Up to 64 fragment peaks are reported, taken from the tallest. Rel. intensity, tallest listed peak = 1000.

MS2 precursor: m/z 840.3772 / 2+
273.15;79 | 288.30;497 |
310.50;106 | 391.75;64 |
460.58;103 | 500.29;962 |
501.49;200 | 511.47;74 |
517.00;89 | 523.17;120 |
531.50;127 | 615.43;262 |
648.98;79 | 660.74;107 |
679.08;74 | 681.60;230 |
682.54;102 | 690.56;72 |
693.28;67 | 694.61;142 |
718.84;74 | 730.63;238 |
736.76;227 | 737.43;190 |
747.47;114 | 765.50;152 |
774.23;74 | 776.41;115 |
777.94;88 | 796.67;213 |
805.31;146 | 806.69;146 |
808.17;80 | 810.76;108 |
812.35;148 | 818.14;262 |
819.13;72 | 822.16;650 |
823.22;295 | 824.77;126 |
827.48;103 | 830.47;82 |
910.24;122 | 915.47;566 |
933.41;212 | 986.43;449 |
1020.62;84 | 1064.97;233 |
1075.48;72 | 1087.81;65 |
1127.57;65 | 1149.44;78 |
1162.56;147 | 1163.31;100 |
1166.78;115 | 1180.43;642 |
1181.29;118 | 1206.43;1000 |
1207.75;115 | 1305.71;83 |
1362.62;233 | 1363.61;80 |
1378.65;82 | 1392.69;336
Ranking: {"WMGVGYAANDDPDIR": "99%"}
Modified residues: none | Chemical formula: C73H106N20O24S | Precursor error: -0.7 ppm | Bonds covered: 9 of 14 | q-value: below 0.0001 | Residues whose order the peaks leave open: W1-M2, A8-D10, P12-D13, I14-R15
Peak labels: y(2) at 288.30 | y(4) at 500.29 | b(5) at 531.50 | y(5) at 615.43 | y(14)++ or b(7)-H2O at 747.47 | b(7) at 765.50 | y(7)-NH3 at 827.48 | y(8) at 915.47 | b(9)-NH3 at 933.41 | y(9) at 986.43 | y(10) at 1149.44 | b(11)-H2O at 1162.56 | b(11) at 1180.43 | b(11) isotope at 1181.29 | y(11) at 1206.43 | y(12) at 1305.71 | y(13) at 1362.62 | y(13) isotope at 1363.61 | b(13) at 1392.69

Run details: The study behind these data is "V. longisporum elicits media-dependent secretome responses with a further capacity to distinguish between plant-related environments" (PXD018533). Species: Verticillium longisporum. Sample details: strain: Vl43; material: culture supernatant (exoproteome); medium: simulated xylem medium; time: 4 days in test medium after 4 days pre-culture. Protease used: trypsin. Tandem mass spectra were obtained on LTQ Orbitrap Velos by means of CID fragmentation. Low-resolution MS/MS; allow 0.5 m/z on fragment masses.